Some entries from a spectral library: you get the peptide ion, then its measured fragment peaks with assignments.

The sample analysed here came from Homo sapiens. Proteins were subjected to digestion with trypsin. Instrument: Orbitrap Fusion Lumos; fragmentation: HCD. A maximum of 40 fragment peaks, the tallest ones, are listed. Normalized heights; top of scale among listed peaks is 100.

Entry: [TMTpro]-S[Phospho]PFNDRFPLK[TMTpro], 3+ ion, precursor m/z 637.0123
120.080	8	imm. F
178.399	7	?
230.169	7	?
305.214	5	whole tag
374.235	38	?
392.246	6	?
451.319	18	y1
482.816	14	y5++
502.267	6	b6-H3PO4++
564.404	5	y2
583.328	6	?
598.683	8	?
604.352	51	precursor-H3PO4+++
604.687	100	precursor-H3PO4+++ isotope
610.356	34	?
610.690	71	?
631.342	5	precursor-NH3+++
661.456	17	y3
719.411	25	y9++
719.912	37	y9++ isotope
781.429	5	?
782.933	6	?
808.523	5	y4
817.447	7	?
819.956	5	?
825.459	20	?
825.958	30	?
827.963	25	?
828.465	36	?
834.464	8	?
834.962	11	?
836.969	8	?
837.972	11	?
1277.679	7	?
1282.696	5	?
1283.698	6	?
1488.772	5	?
1489.773	7	?
1491.768	5	?
1500.805	7	?
How sure: almost certain, 99%